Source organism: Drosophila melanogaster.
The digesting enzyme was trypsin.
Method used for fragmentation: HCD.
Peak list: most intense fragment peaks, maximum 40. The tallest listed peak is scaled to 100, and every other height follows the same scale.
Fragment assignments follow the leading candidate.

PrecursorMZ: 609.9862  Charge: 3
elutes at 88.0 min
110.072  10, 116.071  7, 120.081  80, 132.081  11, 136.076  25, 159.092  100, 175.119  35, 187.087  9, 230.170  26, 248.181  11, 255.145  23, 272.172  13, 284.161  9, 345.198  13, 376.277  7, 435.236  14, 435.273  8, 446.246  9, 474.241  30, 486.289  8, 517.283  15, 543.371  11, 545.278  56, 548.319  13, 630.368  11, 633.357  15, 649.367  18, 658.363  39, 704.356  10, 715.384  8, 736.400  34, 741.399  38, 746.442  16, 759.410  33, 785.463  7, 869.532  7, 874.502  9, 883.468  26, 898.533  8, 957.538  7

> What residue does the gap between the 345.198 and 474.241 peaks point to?
The distance between the peaks is 129.043, which fits the residue mass of glutamate (E), 129.043.

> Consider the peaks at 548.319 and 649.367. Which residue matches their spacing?
The distance between the peaks is 101.048, which fits the residue mass of threonine (T), 101.048.

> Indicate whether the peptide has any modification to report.
Modified: yes (a TMT 6/10/11-plex tag on the N-terminus).

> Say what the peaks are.
120.081 is Imm-F | 136.076 is Imm-Y | 159.092 is Imm-W | 175.119 is y1 | 230.170 is intact tag | 255.145 is y2-NH3 | 272.172 is y2 | 345.198 is b1 | 435.236 is y3 | 446.246 is a2 | 474.241 is b2 | 517.283 is a3 | 545.278 is b3 | 548.319 is y4 | 630.368 is a4 | 649.367 is y5 | 658.363 is b4 | 736.400 is y6 | 741.399 is b5-H2O | 759.410 is b5 | 883.468 is y7

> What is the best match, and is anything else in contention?
1) (+229.16)-DEAITWFSTIYPR (prob. 99%)